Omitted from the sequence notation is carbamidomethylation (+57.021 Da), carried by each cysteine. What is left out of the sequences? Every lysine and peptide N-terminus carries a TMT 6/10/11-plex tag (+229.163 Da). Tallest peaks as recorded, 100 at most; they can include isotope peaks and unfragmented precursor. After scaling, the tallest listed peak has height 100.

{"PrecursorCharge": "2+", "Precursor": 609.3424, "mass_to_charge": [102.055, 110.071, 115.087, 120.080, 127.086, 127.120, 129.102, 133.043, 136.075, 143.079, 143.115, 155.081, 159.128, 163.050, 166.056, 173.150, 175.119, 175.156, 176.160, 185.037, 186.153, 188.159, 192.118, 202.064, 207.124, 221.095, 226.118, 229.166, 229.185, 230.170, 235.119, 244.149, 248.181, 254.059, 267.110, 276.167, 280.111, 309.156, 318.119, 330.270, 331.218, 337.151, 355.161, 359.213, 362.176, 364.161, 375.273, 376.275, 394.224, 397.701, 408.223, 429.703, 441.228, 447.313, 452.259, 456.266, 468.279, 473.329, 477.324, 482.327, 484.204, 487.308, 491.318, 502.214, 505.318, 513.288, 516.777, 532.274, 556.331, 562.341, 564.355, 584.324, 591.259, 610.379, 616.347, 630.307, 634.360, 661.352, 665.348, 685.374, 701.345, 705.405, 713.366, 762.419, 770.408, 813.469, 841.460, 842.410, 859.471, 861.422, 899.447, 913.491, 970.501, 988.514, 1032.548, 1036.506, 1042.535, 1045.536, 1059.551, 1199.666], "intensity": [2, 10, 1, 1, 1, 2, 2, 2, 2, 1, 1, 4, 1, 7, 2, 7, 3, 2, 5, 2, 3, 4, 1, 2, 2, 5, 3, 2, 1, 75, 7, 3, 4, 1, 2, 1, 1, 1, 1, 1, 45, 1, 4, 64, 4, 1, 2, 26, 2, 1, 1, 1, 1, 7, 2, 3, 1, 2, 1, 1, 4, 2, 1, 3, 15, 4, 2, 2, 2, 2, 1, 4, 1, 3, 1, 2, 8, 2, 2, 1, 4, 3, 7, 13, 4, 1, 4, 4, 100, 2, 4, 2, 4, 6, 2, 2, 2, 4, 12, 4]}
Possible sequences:
1. EPGAEEK: very strong, 99%
PTMs: only the fixed ones | Formula: C47[13C]8H90N10[15N]2O18 | Precursor mass error: -0.2 ppm | Matched intensity: 67% | Bonds covered: 6 of 6 | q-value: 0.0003 | Measured neutral mass: 1216.670 Da | Order not shown by the fragments: none
Peak annotations: y(1) = 376.275, y(2) = 505.318, y(3) = 634.360, y(5) = 762.419, y(6) = 859.471, b(1) = 359.213, b(2) = 456.266, b(3) = 513.288, b(4) = 584.324, b(5) = 713.366, b(6) = 842.410, y(2)-H2O = 487.308, y(3)-H2O = 616.347, y(6)-H2O = 841.460, a(1) = 331.218, a(4) = 556.331, a(5) = 685.374, internal PG-CO = 127.086, internal PG = 155.081, internal PGA = 226.118, internal PGAE = 355.161, internal PGAEE = 484.204, imm E = 102.055, cleaved tag = 230.170, reporter ion = 127.120

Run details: Taxonomy: Homo sapiens. Sample details: material: secretome (cell culture supernatant). Cleavage enzyme: trypsin. Instrument used: Q Exactive.